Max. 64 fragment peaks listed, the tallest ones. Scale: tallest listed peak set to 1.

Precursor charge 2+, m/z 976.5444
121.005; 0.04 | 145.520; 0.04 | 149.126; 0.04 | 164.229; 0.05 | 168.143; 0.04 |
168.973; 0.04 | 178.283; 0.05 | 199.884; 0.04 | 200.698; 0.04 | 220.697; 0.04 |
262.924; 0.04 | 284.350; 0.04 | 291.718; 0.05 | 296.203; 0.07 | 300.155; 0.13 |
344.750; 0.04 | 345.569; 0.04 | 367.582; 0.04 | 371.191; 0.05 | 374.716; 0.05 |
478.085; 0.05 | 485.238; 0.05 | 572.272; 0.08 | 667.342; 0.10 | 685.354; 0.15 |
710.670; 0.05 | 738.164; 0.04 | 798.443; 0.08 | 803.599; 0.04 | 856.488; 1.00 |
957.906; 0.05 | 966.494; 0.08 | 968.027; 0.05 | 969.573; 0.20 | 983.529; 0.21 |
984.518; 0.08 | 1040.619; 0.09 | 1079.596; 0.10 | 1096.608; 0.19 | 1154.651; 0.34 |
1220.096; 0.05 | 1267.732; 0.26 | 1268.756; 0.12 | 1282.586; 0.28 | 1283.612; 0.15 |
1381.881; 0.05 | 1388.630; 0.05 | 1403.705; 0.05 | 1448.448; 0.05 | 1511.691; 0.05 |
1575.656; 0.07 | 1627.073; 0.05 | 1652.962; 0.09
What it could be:
  AK[Succinyl]ANSIINAIPGNNILTK (prob. 99%)
PTMs: succinylation on K2
Calculated monoisotopic mass: 1951.0738 Da
Mass error: +0.2 ppm
Explained intensity: 59%
Neutral mass: 1951.074 Da
Stretches of unproven order: A1-K2, P11-K18
Matched peaks:
ion	m/z
b2	300.155
b3	371.191
b4	485.238
b5	572.272
b6-18	667.342
b6	685.354
b7	798.443
y8	856.488
b9-17	966.494
precursor-17^2	968.027
y9	969.573
b9	983.529
y10	1040.619
b10	1096.608
y11	1154.651
y12	1267.732
y16	1652.962

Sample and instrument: The sample under study is from Saccharomyces cerevisiae. Sample details: material: mitochondria (mitoplasts); genotype: wild type; extract: anti-succinyllysine enrichment. Enzyme used for proteolysis: trypsin. Data were collected with HCD fragmentation on LTQ Orbitrap Elite.